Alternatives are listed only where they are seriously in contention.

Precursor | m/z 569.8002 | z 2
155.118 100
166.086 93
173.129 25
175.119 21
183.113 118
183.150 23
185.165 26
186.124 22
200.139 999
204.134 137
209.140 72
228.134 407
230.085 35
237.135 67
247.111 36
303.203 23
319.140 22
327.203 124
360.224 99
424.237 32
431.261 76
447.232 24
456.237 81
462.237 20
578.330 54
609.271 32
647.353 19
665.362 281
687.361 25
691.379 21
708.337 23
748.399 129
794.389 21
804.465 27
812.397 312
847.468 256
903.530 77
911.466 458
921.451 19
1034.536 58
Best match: NIVM(+15.99)SFAGVGK - 99%
Modified residues: oxidation on M4
Molecular formula: C50H83N13O15S
Monoisotopic mass: 1137.5852 Da
Share of listed intensity explained: 80%
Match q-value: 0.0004
Order taken from the database: N1-I2, G10-K11
Labelled peaks: {"y2": 204.134, "y3": 303.203, "y4": 360.224, "y5": 431.261, "y6": 578.330, "y7": 665.362, "y8": 812.397, "y9": 911.466, "y9²⁺": 456.237, "b2": 228.134, "b3": 327.203, "b6": 708.337, "y2-H2O": 186.124, "y7-H2O": 647.353, "y8-CH4SO": 748.399, "y8-H2O": 794.389, "y9-CH4SO": 847.468, "y9-CH4SO²⁺": 424.237, "y9-H2O²⁺": 447.232, "a2": 200.139, "internal-VM(+15.99)": 247.111}

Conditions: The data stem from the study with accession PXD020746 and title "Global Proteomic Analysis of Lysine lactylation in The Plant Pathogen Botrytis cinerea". The peptides result from digestion with trypsin. Setup: Q Exactive HF, HCD.